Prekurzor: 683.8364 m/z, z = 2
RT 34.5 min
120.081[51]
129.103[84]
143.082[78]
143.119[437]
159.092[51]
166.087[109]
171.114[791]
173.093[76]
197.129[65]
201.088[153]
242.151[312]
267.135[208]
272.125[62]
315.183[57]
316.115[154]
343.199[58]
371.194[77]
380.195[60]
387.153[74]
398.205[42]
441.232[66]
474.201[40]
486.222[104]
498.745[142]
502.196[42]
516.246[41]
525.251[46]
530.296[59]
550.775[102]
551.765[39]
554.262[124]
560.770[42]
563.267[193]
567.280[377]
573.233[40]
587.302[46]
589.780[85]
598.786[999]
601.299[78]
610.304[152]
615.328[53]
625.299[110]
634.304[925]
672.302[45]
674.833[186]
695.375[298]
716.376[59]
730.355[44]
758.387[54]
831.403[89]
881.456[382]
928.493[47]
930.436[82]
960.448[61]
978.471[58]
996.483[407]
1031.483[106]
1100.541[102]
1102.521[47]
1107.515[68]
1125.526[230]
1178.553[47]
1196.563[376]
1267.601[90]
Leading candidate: VAAEDWKKGDTF, 0.99
Modified residues: none | Elemental formula: C62H91N15O20 | Calculated mass: 1365.6565 Da | Matched intensity: 86% | Backbone bonds with an ion: 10 of 11 | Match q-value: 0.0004 | Precursor neutral mass: 1365.658 Da | Termini: one end was not made by the enzyme
Interpreted peaks:
- imm(F), 120.08
- internal-AA, 143.08
- a2, 143.12
- imm(W), 159.09
- y1, 166.09
- b2, 171.11
- internal-AE-CO, 173.09
- internal-AE, 201.09
- b3, 242.15
- y2, 267.14
- internal-AAE, 272.13
- internal-WK, 315.18
- internal-AED, 316.12
- a4, 343.20
- b4, 371.19
- internal-AAED, 387.15
- y7^2, 441.23
- b5, 486.22
- y8^2, 498.75
- internal-AEDW, 502.20
- b10^2, 550.78
- y9-H2O^2, 554.26
- y9^2, 563.27
- y5, 567.28
- y10-H2O^2, 589.78
- y10^2, 598.79
- b11^2, 601.30
- y11-H2O^2, 625.30
- y11^2, 634.30
- b6, 672.30
- prec-H2O^2, 674.83
- y6, 695.38
- y7, 881.46
- b8, 928.49
- y8-H2O, 978.47
- y8, 996.48
- b10, 1100.54
- y9-H2O, 1107.52
- y9, 1125.53
- y10-H2O, 1178.55
- y10, 1196.56
- y11, 1267.60

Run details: The biological material was derived from Homo sapiens. Experimental condition: method: Orbitrap Fusion Lumos, chymotrypsin digest, EThcD. The peptides result from digestion with chymotrypsin. The method of fragmentation was HCD.